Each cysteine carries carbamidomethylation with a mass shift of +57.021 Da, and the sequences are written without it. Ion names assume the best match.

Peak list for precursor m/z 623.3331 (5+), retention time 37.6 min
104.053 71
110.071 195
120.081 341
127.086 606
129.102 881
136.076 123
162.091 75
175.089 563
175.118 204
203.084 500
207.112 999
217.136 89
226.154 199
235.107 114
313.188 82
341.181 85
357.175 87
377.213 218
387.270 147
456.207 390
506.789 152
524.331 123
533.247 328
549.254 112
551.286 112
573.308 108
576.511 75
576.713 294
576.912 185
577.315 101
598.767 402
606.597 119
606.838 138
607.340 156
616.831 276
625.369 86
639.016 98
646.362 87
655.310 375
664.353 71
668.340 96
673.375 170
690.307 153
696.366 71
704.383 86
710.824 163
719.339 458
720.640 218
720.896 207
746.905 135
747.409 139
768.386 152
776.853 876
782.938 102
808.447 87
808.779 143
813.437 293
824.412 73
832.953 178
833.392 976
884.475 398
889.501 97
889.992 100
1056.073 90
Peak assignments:
175.12 → y1 +R
387.27 → y3 +IV
524.33 → y4 +H
625.37 → y5 +T
313.19 → y5^2+
813.44 → y7 +GM
884.48 → y8 +A
506.79 → y9^2+ +K
616.83 → y11^2+ +GY
673.38 → y12^2+ +L
746.91 → y13^2+ +F
832.95 → y15^2+ +TA
639.02 → y17^3+ +HL
1056.07 → y19^2+ +PV
704.38 → y19^3+
808.45 → y22^3+ +PSK
576.51 → y26^5+
235.11 → b2 +SF
690.31 → b6
668.34 → b12^2+
207.11 → a2
341.18 → int. PKD
456.21 → int. PKDD
646.36 → int. PSKPVH
104.05 → imm(M)
110.07 → imm(H)
120.08 → imm(F)
136.08 → imm(Y)
747.41 → y13^2+ M+1
808.78 → y22^3+ M+1
Putative peptide: SFPKDDPSKPVHLTAFLGYKAGMTHIVR 99%
Modifications: none; Calculated mass: 3111.6328 Da; Mass error: -1.2 ppm; Bond coverage: 16 of 27; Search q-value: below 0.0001; Protein's organism: Homo sapiens; Measured neutral mass: 3111.629 Da

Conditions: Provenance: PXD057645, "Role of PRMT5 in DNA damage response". The sample was prepared from Homo sapiens. Sample details: treatment: untreated. Proteolysis was carried out with trypsin. Mass spectrometer: Orbitrap Exploris 240. Fragmentation method: HCD.